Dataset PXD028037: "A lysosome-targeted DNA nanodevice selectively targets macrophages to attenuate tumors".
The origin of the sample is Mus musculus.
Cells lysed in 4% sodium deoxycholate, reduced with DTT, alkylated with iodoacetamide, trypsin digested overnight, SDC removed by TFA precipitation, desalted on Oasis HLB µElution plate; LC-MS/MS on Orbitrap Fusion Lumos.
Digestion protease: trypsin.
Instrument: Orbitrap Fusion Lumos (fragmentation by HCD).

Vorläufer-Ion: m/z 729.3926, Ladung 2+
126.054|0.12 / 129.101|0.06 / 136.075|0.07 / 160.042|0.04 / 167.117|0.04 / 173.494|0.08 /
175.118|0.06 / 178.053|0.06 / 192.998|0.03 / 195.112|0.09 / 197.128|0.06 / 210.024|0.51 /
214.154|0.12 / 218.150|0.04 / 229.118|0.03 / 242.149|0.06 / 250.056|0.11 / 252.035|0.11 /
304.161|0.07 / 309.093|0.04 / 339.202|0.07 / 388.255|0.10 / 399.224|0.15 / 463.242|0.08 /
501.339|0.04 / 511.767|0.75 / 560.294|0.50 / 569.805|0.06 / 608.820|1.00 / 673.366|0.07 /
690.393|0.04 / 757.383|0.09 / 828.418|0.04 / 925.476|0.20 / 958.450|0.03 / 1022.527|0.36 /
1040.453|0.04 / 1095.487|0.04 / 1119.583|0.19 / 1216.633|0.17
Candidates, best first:
1. QLPPPPAPINEER [very high]
Monoisotopic mass: 1456.7674 Da
Cleavages seen: 8 of 12
Source protein: Actin nucleation-promoting factor WAS (Was, P70315)
Residues: 160-172
Order taken from the database: Q1-L2, P8-E11
Annotation:
126.054|0.12 unknown / 129.101|0.06 unknown / 136.075|0.07 unknown / 160.042|0.04 unknown / 167.117|0.04 int PP-CO / 173.494|0.08 unknown /
175.118|0.06 y1 / 178.053|0.06 unknown / 192.998|0.03 unknown / 195.112|0.09 int PP / 197.128|0.06 unknown / 210.024|0.51 unknown /
214.154|0.12 a2 / 218.150|0.04 unknown / 229.118|0.03 unknown / 242.149|0.06 b2 / 250.056|0.11 unknown / 252.035|0.11 unknown /
304.161|0.07 y2 / 309.093|0.04 unknown / 339.202|0.07 b3 / 388.255|0.10 unknown / 399.224|0.15 unknown / 463.242|0.08 y8^2+ /
501.339|0.04 unknown / 511.767|0.75 y9^2+ / 560.294|0.50 y10^2+ / 569.805|0.06 unknown / 608.820|1.00 y11^2+ / 673.366|0.07 unknown /
690.393|0.04 unknown / 757.383|0.09 y6 / 828.418|0.04 y7 / 925.476|0.20 y8 / 958.450|0.03 unknown / 1022.527|0.36 y9 /
1040.453|0.04 unknown / 1095.487|0.04 unknown / 1119.583|0.19 y10 / 1216.633|0.17 y11